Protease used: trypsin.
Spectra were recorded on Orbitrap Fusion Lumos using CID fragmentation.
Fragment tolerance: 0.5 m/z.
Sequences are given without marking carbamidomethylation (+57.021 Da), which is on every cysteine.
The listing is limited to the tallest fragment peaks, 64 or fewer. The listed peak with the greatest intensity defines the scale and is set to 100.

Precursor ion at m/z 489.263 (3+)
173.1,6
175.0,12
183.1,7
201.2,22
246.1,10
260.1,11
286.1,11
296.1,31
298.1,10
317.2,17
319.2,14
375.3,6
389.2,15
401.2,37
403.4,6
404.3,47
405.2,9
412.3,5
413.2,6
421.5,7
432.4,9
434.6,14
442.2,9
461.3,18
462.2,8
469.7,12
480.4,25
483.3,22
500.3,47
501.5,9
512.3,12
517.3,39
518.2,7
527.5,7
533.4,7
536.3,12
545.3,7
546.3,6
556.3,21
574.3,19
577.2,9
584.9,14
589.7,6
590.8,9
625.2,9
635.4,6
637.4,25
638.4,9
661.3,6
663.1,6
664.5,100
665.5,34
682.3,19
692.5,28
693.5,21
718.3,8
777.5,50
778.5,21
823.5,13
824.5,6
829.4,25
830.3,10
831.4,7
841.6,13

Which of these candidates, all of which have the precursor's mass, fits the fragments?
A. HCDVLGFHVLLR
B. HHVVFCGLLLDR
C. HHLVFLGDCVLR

A.

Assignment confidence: 99%
Fragment ions:
* 201.2 = y3++
* 298.1 = b2
* 319.2 = y5++ or y8+++
* 401.2 = y3
* 412.3 = y7-H2O++
* 413.2 = b3
* 421.5 = y7++
* 500.3 = y4
* 501.5 = y4 13C
* 512.3 = b4
* 527.5 = y9++
* 533.4 = b9++
* 584.9 = y10++
* 625.2 = b5
* 637.4 = y5
* 638.4 = y5 13C
* 682.3 = b6
* 829.4 = b7
* 830.3 = b7 13C
* 841.6 = y7